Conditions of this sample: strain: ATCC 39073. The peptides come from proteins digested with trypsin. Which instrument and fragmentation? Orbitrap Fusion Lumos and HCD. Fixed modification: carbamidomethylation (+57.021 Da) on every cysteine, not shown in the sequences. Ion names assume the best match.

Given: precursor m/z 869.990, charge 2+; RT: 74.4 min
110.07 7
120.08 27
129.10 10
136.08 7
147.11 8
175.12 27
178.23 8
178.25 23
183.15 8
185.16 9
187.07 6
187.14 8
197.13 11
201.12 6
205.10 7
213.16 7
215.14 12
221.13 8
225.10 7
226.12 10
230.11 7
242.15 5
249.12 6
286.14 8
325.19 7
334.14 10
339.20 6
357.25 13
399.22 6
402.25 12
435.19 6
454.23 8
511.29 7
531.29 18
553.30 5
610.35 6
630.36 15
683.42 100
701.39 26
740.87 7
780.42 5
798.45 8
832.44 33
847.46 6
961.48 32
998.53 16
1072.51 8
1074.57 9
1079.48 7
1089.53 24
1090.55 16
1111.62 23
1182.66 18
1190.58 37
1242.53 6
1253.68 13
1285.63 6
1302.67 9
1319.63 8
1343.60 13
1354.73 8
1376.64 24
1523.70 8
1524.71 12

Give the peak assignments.
175.12 [y1 +R]; 683.42 [y6]; 798.45 [y7 +D]; 998.53 [y9 +EA]; 1111.62 [y10 +L]; 1182.66 [y11 +A]; 1253.68 [y12 +A]; 1354.73 [y13 +T]; 213.16 [b2 +LV]; 185.16 [a2]

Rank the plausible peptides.
* LVTATAALEADPAVLQR - 99%
Probable second peptide in the scan: LTFGETQEMAVEQVR (2+, m/z 869.43): 215.14 [b2]; 402.25 [y3]; 531.29 [y4]; 630.36 [y5]; 701.39 [y6]; 832.44 [y7]; 961.48 [y8]; 1190.58 [y10]; 1319.63 [y11]; 1376.64 [y12]